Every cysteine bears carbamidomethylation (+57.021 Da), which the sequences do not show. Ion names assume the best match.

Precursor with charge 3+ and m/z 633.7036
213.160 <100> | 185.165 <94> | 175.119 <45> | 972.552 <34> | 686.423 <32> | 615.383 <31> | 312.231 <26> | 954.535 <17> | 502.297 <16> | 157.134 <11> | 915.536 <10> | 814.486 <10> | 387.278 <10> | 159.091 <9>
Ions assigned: y1 175.119 | a2 185.165 | b2 213.160 | b3 312.231 | y3 387.278 | y4 502.297 | y5 615.383 | y6 686.423 | y7 814.486 | y8 915.536 | y9-H2O 954.535 | y9 972.552
Top hit: VIVLGSTGSIGTQALDVIR (99%)
Modified residues: none
Theoretical neutral mass: 1898.0837 Da
Precursor error: +2.8 ppm
Intensity explained: 95%
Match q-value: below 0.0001

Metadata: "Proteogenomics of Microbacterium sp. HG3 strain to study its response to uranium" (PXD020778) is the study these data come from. The material is from Microbacterium sp. Conditions of this sample: strain: HG3. Enzymatic digestion was performed using trypsin. Run on Q Exactive HF.